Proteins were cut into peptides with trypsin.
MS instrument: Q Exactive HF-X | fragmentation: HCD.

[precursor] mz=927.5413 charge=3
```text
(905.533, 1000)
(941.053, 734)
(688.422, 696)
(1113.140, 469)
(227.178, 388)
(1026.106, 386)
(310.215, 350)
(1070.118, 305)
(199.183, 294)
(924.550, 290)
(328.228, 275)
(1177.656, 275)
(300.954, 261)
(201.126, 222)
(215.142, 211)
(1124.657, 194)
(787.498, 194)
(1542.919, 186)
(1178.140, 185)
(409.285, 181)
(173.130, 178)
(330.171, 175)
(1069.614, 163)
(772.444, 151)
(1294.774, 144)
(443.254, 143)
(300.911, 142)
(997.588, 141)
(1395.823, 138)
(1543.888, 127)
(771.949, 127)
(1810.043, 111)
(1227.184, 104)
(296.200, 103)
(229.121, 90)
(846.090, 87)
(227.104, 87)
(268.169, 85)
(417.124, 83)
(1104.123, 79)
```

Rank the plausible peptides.
ILTVESSGIAPAVFTGLSLHVPVVFAR [secure, 99%]

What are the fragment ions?
internal TV-CO at 173.130, a2 at 199.183, internal TV at 201.126, internal LT at 215.142, b2 at 227.178, internal VE at 229.121, internal PAV at 268.169, internal VPV at 296.200, b3-H2O at 310.215, b3 at 328.228, internal TVE at 330.171, b4-H2O at 409.285, internal LTVE at 443.254, y6 at 688.422, y14++ at 771.949, y7 at 787.498, y17++ at 905.533, y8 at 924.550, y18++ at 941.053, y19++ at 997.588, y20++ at 1026.106, y21++ at 1069.614, y21++ 13C at 1070.118, y22-H2O++ at 1104.123, y22++ at 1113.140, y10 at 1124.657, y23++ at 1177.656, y24++ at 1227.184, y12 at 1294.774, y13 at 1395.823, y14 at 1542.919, y17 at 1810.043

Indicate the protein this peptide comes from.
Xanthine phosphoribosyltransferase (xpt, A0AB35FZD8, Leuconostoc gelidum), residues 54 to 80.

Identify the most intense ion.
m/z 905.533 is assigned as y17++, that is, the last 17 residues (PAVFTGLSLHVPVVFAR), charge 2+.